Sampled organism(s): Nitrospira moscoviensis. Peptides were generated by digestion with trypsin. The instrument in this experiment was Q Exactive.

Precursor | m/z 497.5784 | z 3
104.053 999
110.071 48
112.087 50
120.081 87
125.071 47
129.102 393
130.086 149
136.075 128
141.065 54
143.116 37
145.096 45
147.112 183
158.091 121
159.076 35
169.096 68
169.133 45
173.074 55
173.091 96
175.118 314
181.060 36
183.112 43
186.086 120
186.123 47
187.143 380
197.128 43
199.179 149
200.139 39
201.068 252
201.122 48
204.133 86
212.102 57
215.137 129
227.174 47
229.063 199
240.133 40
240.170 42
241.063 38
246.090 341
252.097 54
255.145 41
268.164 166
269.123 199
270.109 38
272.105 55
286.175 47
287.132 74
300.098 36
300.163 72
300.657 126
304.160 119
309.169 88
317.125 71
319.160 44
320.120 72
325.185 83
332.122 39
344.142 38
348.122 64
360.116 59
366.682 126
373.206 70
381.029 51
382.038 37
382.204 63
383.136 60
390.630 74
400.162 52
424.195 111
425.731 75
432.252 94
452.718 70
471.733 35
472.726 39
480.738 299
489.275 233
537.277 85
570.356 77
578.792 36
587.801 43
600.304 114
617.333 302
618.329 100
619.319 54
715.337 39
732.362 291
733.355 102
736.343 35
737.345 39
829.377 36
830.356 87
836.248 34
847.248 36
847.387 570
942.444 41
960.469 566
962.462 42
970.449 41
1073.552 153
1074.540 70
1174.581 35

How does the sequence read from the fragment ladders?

The precursor's neutral mass is 1489.713 Da, given m/z 497.5784 and charge 3+.

For the y series, read from the C-terminus and start from water plus a proton (19.018):
y1 175.118: +156.100 = R
y2 304.160: +129.042 = E
y3 432.252: +128.092 = K
y4 489.275: +57.023 = G
y5 617.333: +128.058 = Q
y6 732.362: +115.029 = D
y7 847.387: +115.025 = D
y8 960.469: +113.082 = L/I
y9 1073.552: +113.083 = L/I
Last y -> MH+ (whole peptide): 417.17 = unidentified residues

The b series is read from the N-terminus and starts from a proton (1.007):
b2 246.090: +245.083 = a gap that may be M + N (this step gives no order)
b3 317.125: +71.035 = A

The complement of y 1073.552 lies 101.05 from b 317.125: T

From these steps alone: <gap 245.083>ATLLDDQGKER. Each L may be isoleucine.

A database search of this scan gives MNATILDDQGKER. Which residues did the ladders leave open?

245.083 Da is MN, whose residues add up to 245.083.
The peptide's calculated mass is 1489.719 Da.

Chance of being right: 99%
Fragment annotation:
104.053: immonium M
847.387: y(7)
960.469: y(8)
187.143: int TI-CO
246.090: b(2)
175.118: y(1)
617.333: y(5)
480.738: y(8)(2+)
732.362: y(6)
489.275: y(4)
229.063: b(2)-NH3
268.164: int ATI-H2O
1073.552: y(9)
199.179: int IL-CO
215.137: int TI
300.657: y(5)-NH3(2+)
366.682: y(6)(2+)
158.091: y(1)-NH3
186.086: int NA
304.160: y(2)
600.304: y(5)-NH3
424.195: y(7)(2+)
173.091: int AT
432.252: y(3)
309.169: y(5)(2+)
830.356: y(7)-NH3
537.277: y(9)(2+)
287.132: y(2)-NH3
300.163: y(5)-H2O(2+)
317.125: b(3)
400.162: b(4)-H2O
112.087: immonium R-NH3
186.123: int GK
227.174: int IL
286.175: int ATI
145.096: int AT-CO
587.801: y(10)(2+)
197.128: int TI-H2O
715.337: y(6)-NH3
344.142: int LDD
578.792: y(10)-H2O(2+)
300.098: b(3)-NH3
829.377: y(7)-H2O
471.733: y(8)-H2O(2+)